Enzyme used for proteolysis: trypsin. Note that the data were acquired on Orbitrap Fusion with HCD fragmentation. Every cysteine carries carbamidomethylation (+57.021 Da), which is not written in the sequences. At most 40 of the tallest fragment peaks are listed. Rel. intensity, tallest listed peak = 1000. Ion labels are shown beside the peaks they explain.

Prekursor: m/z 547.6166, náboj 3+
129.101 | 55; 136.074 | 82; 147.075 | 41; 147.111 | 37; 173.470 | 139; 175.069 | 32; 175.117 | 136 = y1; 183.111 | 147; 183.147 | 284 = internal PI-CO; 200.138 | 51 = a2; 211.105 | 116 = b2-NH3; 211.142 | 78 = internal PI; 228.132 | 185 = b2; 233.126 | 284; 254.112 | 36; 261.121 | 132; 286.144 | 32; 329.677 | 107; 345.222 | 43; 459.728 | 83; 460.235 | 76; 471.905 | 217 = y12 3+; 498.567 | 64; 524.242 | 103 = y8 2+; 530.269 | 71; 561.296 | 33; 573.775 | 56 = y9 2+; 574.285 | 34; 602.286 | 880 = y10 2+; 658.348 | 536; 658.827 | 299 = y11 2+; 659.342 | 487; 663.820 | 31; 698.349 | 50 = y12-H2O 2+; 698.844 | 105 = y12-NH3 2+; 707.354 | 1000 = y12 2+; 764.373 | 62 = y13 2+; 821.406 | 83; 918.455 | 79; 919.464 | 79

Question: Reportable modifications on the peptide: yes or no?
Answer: No, there is none to report.

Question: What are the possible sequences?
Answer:
1. LNPIGVENTEENRR | high, 99%